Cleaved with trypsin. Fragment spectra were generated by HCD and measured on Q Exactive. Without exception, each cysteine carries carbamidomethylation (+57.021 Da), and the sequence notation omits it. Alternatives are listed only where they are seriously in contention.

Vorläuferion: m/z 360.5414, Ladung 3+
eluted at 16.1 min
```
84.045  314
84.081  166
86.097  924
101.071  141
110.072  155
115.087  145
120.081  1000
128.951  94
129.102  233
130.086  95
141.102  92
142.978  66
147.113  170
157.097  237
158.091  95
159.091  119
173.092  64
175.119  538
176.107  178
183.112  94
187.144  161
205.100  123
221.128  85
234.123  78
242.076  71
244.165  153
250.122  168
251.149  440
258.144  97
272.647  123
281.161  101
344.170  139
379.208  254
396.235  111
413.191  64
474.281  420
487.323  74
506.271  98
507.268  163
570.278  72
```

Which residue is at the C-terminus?
Arginine, R.

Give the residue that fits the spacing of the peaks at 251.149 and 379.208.
Gap of 128.059 observed, consistent with residue mass 128.059 for glutamine (Q).

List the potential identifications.
LHQQVLWR
Estimated confidence: 98%

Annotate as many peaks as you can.
  175.12 y1
  474.28 y3
  251.15 b2
  379.21 b3
  507.27 b4
  158.09 y1-NH3
  344.17 y2-NH3
  84.05 imm Q-NH3
  86.10 imm L/I
  101.07 imm Q
  110.07 imm H
  159.09 imm W

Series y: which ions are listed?
y1 and y3.

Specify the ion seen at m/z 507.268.
What appears at m/z 507.268 is b4, namely the first 4 residues (LHQQ), charge 1+.

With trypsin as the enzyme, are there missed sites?
Count: 0.